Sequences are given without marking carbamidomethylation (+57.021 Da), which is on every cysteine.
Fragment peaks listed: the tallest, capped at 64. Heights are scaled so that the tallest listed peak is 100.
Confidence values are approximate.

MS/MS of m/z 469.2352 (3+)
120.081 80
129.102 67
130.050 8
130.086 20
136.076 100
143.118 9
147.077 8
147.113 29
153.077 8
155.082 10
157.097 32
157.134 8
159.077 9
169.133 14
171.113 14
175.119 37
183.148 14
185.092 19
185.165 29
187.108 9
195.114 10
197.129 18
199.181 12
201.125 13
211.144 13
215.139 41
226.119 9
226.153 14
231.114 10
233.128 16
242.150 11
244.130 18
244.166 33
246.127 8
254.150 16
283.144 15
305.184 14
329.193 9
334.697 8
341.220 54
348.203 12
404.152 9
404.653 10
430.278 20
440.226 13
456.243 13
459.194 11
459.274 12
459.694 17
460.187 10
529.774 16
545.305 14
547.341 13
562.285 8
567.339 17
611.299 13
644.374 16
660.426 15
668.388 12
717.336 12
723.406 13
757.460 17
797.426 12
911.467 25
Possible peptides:
* SPYFNETHAALR: confident, 99%
Mods: none | Molecular formula: C63H92N18O19 | Explained intensity: 35% | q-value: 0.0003 | Neutral mass: 1404.684 Da
Matched peaks: 120.08 = F immonium, 136.08 = Y immonium, 157.10 = a2, 175.12 = y1, 185.09 = b2, 334.70 = y6 2+, 430.28 = y4, 440.23 = y11 3+, 456.24 = y8 2+, 529.77 = y9 2+, 567.34 = y5, 611.30 = y10 2+, 668.39 = y6, 797.43 = y7, 911.47 = y8

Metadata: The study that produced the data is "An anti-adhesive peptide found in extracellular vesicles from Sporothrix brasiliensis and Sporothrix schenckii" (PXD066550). The sample was obtained from Sporothrix sp. The protease here was trypsin. Fragmentation by HCD; spectra measured on Orbitrap Exploris 480.